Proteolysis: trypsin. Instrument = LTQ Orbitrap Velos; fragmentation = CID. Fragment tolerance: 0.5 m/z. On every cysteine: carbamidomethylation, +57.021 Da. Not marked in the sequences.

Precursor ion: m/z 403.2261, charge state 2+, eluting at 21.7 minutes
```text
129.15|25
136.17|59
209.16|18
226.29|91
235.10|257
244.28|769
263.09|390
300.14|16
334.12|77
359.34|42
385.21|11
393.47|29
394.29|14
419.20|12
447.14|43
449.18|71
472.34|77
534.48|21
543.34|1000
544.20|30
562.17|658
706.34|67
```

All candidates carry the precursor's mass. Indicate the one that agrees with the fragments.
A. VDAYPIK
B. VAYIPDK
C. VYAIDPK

The peptide is VYAIDPK (C).

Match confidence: confident
Ion assignments: 244.28 [y2 +PK], 359.34 [y3 +D], 472.34 [y4 +I], 543.34 [y5 +A], 706.34 [y6 +Y], 263.09 [b2 +VY], 334.12 [b3 +A], 447.14 [b4 +I], 562.17 [b5 +D], 129.15 [y1-H2O], 226.29 [y2-H2O], 235.10 [a2], 136.17 [immonium Y]